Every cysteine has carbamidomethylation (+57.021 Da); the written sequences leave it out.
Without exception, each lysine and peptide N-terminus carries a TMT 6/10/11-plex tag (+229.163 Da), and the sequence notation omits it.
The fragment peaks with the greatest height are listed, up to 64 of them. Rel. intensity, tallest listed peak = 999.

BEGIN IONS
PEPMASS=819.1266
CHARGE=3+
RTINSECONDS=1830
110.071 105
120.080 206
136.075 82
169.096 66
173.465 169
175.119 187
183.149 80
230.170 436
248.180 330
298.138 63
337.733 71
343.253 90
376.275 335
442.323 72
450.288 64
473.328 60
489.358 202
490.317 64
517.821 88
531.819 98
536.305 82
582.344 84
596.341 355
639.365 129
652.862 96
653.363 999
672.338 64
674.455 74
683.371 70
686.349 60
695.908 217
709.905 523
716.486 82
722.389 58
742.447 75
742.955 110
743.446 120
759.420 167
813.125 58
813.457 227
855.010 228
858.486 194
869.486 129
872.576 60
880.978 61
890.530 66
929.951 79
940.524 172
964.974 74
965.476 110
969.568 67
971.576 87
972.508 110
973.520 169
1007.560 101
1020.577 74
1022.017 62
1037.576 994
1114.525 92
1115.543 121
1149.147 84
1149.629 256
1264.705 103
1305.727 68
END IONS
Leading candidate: SKPQYENLPASSFLFLR
Posterior probability: 99%
Mods: only the fixed ones | Calculated monoisotopic mass: 2454.3677 Da | Intensity explained: 49% | Cleavages seen: 10 of 16 | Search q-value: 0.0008 | Protein's organism: Chaetomium thermophilum | Precursor neutral mass: 2454.358 Da
Peak annotations: Imm-F at 120.08; Imm-Y at 136.08; internal PA at 169.10; y1 at 175.12; whole tag at 230.17; b2^2+ at 337.73; b4^2+ at 450.29; b5^2+ at 531.82; b6^2+ at 596.34; b7^2+ at 653.36; b2 at 674.46; b8^2+ at 709.91; prec-H2O^3+ at 813.13; prec-NH3^3+ at 813.46; y7 at 869.49; b12^2+ at 880.98; y8 at 940.52; y9 at 1037.58; y11 at 1264.71; b7 at 1305.73

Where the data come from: In terms of species, the sample is from Thermochaetoides thermophila. Sample details: strain: CGMCC 3.17990; material: mycelium; medium: CCM medium; time: 3 days growth; temperature: 30, 50 and 55 °C mixed in one TMT set; fraction: 12. Protease used: trypsin. Setup: Q Exactive Plus, HCD.